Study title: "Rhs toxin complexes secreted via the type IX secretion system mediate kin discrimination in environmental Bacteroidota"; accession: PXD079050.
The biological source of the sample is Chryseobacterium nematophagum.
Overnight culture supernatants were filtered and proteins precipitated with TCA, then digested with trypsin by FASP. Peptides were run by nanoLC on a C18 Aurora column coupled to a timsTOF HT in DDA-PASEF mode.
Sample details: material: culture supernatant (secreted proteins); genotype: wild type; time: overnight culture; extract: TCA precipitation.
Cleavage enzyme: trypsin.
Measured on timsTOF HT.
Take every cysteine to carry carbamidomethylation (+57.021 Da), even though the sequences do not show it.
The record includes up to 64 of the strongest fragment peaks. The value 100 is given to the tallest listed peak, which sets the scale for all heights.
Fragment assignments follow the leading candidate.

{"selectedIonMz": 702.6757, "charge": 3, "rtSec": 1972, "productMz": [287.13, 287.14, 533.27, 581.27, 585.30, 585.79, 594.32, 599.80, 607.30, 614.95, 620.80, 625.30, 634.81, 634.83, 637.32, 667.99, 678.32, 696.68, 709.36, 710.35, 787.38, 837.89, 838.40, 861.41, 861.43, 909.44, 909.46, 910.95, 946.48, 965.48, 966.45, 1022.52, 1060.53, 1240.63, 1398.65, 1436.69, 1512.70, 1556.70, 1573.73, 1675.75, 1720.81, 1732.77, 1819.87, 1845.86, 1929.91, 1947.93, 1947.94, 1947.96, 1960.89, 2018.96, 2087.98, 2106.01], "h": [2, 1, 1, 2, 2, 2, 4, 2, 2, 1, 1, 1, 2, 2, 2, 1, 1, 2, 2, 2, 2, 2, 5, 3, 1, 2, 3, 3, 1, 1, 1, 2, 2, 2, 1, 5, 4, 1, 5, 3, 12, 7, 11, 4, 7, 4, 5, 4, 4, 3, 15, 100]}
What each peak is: 594.32 [y5]; 709.36 [y6]; 838.40 [y7]; 909.44 [y8]; 637.32 [y11++]; 1436.69 [y12]; 1573.73 [y13]; 787.38 [y13++]; 1720.81 [y14]; 1819.87 [y15]; 607.30 [y15+++]; 1947.94 [y16]; 2018.96 [y17]; 287.13 [b3]; 533.27 [b5]; 946.48 [b8]; 1060.53 [b9]; 634.81 [b11++]; 1512.70 [b13]; 1675.75 [b14]; 1732.77 [b15]; 1845.86 [b16]; 1556.70 [y13-NH3]; 1929.91 [y16-H2O]; 965.48 [y16-H2O++]; 696.68 [precursor-H2O+++]; 2106.01 [precursor]
ID: SAQVFHYINHAEDYGLNK (near certain)
Modifications: none
Monoisotopic mass: 2104.9967 Da
Bonds covered: 16 of 17
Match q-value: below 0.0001
Source protein: Dihydrolipoyl dehydrogenase (lpdA, A0A3M7TG06)
Observed mass: 2105.005 Da
Residues the ladder does not order: N17-K18